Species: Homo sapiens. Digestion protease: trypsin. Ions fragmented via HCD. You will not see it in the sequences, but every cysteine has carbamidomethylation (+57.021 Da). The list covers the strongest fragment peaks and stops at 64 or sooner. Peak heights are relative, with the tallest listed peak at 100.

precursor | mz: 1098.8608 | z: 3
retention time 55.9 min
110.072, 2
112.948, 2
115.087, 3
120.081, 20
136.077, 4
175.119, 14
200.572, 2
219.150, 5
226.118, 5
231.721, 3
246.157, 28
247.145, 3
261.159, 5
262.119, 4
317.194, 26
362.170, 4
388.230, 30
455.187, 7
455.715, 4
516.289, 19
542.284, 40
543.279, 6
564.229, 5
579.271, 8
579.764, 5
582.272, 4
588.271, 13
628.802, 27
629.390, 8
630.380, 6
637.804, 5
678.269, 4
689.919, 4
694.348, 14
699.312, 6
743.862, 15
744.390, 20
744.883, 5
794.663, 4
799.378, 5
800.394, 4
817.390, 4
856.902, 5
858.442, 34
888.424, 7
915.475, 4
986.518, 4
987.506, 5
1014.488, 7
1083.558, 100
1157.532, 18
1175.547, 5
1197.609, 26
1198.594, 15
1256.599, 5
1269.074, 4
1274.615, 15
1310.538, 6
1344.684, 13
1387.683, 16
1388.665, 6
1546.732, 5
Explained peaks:
120.081 immonium F
175.119 y1
219.150 internal FV-CO
226.118 internal PQ
246.157 y2
247.145 internal FV
261.159 internal IF
262.119 internal FN
317.194 y3
362.170 internal FVD
388.230 y4
455.187 internal PQND
516.289 y5
542.284 y10++
699.312 b8-NH3
744.390 y7
799.378 b9-H2O
817.390 b9
858.442 y8
888.424 b10
986.518 y9
1083.558 y10
1157.532 b13-H2O
1175.547 b13
1197.609 y11
1256.599 b14-H2O
1274.615 b14
1344.684 y12
1387.683 b15
1546.732 y14
Candidate peptides:
1) AGGVGM[Oxidation]NLTAADTVIFVDSDFNPQNDLQAAAR (prob. 99%)
Modified residues: oxidation on M6
Intensity explained: 70%
Bond coverage: 17 of 31
Taxon: Homo sapiens
Neutral mass: 3293.561 Da